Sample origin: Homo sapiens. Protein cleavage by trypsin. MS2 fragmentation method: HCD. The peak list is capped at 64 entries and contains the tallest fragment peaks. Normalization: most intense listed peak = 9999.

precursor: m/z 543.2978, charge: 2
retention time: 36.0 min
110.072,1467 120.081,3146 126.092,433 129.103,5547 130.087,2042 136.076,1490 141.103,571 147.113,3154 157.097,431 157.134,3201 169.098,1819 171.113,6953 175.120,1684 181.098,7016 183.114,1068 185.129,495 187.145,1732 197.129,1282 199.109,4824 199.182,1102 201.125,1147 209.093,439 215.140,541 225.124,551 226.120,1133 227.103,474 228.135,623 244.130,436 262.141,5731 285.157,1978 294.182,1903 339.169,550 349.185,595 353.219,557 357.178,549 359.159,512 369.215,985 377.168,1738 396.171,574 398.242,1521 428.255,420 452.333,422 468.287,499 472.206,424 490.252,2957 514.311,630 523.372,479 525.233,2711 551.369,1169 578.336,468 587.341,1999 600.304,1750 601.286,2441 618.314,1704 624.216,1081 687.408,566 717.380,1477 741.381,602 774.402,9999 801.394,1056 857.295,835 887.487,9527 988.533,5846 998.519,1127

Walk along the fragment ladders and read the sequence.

Given a precursor m/z of 543.2978 and a charge of 2+, the neutral mass equals 1084.581 Da.

The y series is read from the C-terminus and starts from water plus a proton (19.018):
y1 147.113: +128.095 = K
y2 262.141: +115.028 = D
y3 377.168: +115.027 = D
y4 490.252: +113.084 = L/I
y5 618.314: +128.062 = Q
y6 717.380: +99.066 = V
y7 774.402: +57.022 = G
y8 887.487: +113.085 = L/I
y9 988.533: +101.046 = T
Spacing between the final y ion and MH+: 97.06 = P

We read the b series from the N-terminus, starting from a proton (1.007):
b2 199.109: +198.102 = maybe P + T; order not shown
b4 369.215: +170.106 = maybe A + V, or G + L/I; order not shown
b5 468.287: +99.072 = V

The sequence assigned to this spectrum is PTLGVQLDDK, and its computed mass is 1084.576 Da. The mass differences alone cannot distinguish L from I.

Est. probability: 0.99
Marked peaks: 129.103 y1-H2O | 130.087 y1-NH3 | 147.113 y1 | 157.097 internal-GV | 171.113 a2 | 181.098 b2-H2O | 187.145 internal-TL-CO | 197.129 internal-TL-H2O | 199.109 b2 | 215.140 internal-TL | 228.135 internal-VQ | 244.130 y2-H2O | 262.141 y2 | 285.157 internal-GVQ | 294.182 b3-H2O | 357.178 internal-QLD | 359.159 y3-H2O | 369.215 b4 | 377.168 y3 | 398.242 internal-LGVQ | 468.287 b5 | 472.206 internal-QLDD | 490.252 y4 | 578.336 b6-H2O | 600.304 y5-H2O | 601.286 y5-NH3 | 618.314 y5 | 717.380 y6 | 774.402 y7 | 887.487 y8 | 988.533 y9